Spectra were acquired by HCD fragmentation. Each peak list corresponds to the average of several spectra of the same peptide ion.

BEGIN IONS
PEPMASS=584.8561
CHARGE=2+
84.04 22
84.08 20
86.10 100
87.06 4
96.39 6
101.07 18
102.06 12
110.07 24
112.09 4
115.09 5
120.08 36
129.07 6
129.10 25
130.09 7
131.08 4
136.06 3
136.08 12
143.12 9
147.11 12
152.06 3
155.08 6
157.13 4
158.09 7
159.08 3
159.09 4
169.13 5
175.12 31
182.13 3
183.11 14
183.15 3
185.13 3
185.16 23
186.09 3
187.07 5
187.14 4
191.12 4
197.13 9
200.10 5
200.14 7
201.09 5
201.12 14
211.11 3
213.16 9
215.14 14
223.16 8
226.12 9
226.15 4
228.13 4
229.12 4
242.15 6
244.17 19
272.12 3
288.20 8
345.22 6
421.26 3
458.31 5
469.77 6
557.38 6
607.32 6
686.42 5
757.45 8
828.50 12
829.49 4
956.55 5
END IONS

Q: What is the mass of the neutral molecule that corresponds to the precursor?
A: 1167.698 Da, which is the difference m/z − 1.00728 multiplied by 2.

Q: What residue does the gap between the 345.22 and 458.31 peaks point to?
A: The observed gap, 113.09, agrees with the residue mass of leucine or isoleucine (L/I), 113.08.

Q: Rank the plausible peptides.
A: VLQAAEVIGIR (confident)

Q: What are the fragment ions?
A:
immonium L/I	86.10
y1	175.12
a2	185.16
immonium E-18	84.04
immonium Q	101.07
immonium E	102.06
y8	828.50
b2	213.16
y2	288.20
y7	757.45
y1-17	158.09
y3	345.22
y5	557.38
y9-18^2	469.77
y9	956.55
y4	458.31
y6	686.42
immonium R-17	112.09
y8+i	829.49
internal AAE	272.12